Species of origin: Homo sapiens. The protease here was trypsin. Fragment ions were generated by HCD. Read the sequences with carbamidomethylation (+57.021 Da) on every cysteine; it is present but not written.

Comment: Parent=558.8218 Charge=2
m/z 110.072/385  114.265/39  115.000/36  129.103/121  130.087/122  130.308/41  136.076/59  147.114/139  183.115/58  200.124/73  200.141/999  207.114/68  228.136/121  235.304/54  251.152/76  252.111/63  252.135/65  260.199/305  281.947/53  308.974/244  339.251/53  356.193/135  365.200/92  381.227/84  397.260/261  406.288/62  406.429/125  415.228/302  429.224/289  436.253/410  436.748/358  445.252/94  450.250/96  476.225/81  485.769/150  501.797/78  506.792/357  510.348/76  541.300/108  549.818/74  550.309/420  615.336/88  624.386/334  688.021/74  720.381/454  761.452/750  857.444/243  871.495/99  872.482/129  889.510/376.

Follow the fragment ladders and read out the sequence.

Precursor m/z = 558.8218, charge = 2+, neutral mass = 1115.629 Da.

y ions read from the C-terminal end; the starting point is water plus a proton (19.018):
y1 147.114: +128.096 = K
y2 260.199: +113.085 = L/I
y3 397.260: +137.061 = H
y4 510.348: +113.088 = L/I
y5 624.386: +114.038 = N
y6 761.452: +137.066 = H
y7 889.510: +128.058 = Q
From the end of the y ladder to the whole peptide (MH+): 227.13 = a gap (could be A + R, or L/I + N, or Q + V, in either order)

The b series goes from the N-terminus, and its starting value is a proton (1.007):
b2 228.136: +227.129 = a gap (could be A + R, or L/I + N, or Q + V, in either order)
b3 356.193: +128.057 = Q
b? 720.381: +364.188 = a stretch that the mass alone does not identify
b? 857.444: +137.063 = H
Between the last b ion and the whole peptide (MH+ - H2O): 241.18 = a gap (could be K + L/I, in either order)

Together the steps give {227.129}QHNLHLK, with each open stretch written as its mass. L is written for L/I.

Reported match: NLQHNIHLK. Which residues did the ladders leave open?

NL accounts for the 227.129 gap (calc. 227.127).
Calculated mass 1115.620 Da; observed 1115.629 Da.

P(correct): 99%
Peak assignments: {"a2": 200.141, "y6": 761.452, "b6": 720.381, "precursor-NH3²⁺": 550.309, "imm(H)": 110.072, "y7": 889.510, "y7-NH3²⁺": 436.748, "y5": 624.386, "y2": 260.199, "b7²⁺": 429.224, "y3": 397.260, "b7": 857.444, "b8²⁺": 485.769, "y1": 147.114, "b3": 356.193, "y7-NH3": 872.482, "y1-NH3": 130.087, "b2": 228.136, "y1-H2O": 129.103, "y7²⁺": 445.252, "y6²⁺": 381.227, "b4-NH3": 476.225, "y8²⁺": 501.797, "y4": 510.348, "IH internal": 251.152, "precursor-H2O²⁺": 549.818, "HN internal": 252.111}